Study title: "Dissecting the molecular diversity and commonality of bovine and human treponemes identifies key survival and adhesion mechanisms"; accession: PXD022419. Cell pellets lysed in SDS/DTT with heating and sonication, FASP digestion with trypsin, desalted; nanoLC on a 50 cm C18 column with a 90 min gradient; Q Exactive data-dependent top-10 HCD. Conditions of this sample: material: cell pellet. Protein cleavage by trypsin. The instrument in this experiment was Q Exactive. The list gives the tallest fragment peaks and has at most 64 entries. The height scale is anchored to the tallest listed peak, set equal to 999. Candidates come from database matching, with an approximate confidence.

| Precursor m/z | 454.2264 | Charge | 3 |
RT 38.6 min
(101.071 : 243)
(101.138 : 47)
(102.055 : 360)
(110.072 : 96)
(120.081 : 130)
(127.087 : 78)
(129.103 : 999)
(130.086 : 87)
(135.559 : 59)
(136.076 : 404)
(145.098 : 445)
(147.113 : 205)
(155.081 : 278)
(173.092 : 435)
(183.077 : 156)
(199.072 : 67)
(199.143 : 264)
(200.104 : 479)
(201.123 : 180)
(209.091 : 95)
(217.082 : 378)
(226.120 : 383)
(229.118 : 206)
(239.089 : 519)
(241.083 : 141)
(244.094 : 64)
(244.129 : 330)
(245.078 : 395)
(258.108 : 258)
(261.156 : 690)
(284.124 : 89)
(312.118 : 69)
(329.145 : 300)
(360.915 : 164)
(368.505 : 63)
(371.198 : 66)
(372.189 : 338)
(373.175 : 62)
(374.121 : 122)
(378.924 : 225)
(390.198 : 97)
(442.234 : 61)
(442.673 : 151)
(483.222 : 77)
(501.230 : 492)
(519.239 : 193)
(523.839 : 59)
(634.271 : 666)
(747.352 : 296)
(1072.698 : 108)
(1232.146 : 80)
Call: ATAQEILDEENK - 99%
Chemical formula: C56H93N15O24
Monoisotopic mass: 1359.6518 Da
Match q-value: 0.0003
Protein match: ABC transporter substrate-binding protein (HMPREF9195_00521, A0AA87NSU5)
Observed mass: 1359.657 Da
Order taken from the database: A1-T2
Peak assignments:
101.071 immonium Q
102.055 immonium E
129.103 y1-H2O
130.086 y1-NH3
145.098 a2
147.113 y1
155.081 b2-H2O
173.092 b2
200.104 int AQ
201.123 int LD-CO
217.082 int DE-CO
226.120 b3-H2O
229.118 int LD
244.094 int EN
244.129 b3
245.078 int DE
258.108 int QE
261.156 y2
329.145 int AQE
372.189 b4
373.175 y3-NH3
374.121 int DEE
390.198 y3
483.222 b5-H2O
501.230 b5
519.239 y4
634.271 y5
747.352 y6